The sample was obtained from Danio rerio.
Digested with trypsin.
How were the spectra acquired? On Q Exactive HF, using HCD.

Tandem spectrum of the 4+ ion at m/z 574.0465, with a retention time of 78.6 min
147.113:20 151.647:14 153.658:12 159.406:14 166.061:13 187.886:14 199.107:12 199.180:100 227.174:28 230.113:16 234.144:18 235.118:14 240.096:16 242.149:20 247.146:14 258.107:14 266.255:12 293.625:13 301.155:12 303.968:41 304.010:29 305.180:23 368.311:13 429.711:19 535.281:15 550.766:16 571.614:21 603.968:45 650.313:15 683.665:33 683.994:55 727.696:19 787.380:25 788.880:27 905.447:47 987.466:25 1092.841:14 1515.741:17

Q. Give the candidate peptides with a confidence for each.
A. ILQEPHFQSLLEAHDMVASK
Reliability: 0.99
Lower-ranked matches: none found

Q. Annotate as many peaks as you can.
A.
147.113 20 y1
151.647 14 n/a
153.658 12 n/a
159.406 14 n/a
166.061 13 n/a
187.886 14 n/a
199.107 12 n/a
199.180 100 a2
227.174 28 b2
230.113 16 internal-QE-CO
234.144 18 y2
235.118 14 internal-PH
240.096 16 internal-QE-H2O
242.149 20 internal-LQ
247.146 14 n/a
258.107 14 internal-QE
266.255 12 n/a
293.625 13 n/a
301.155 12 n/a
303.968 41 n/a
304.010 29 n/a
305.180 23 y3
368.311 13 n/a
429.711 19 y8++
535.281 15 y5
550.766 16 y10++
571.614 21 y15+++
603.968 45 y16+++
650.313 15 y6
683.665 33 n/a
683.994 55 n/a
727.696 19 n/a
787.380 25 y7
788.880 27 n/a
905.447 47 y16++
987.466 25 y9
1092.841 14 n/a
1515.741 17 n/a

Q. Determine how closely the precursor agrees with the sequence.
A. Calculated m/z: 574.0466; error: -0.2 ppm.

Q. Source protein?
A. MAGUK p55 subfamily member 6b isoform X1 (pals2b, A0A8M2BHB1), residues 124 to 143.

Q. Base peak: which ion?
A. The ion at m/z 199.180 is a2, corresponding to the first 2 residues (IL), charge 1+, minus CO.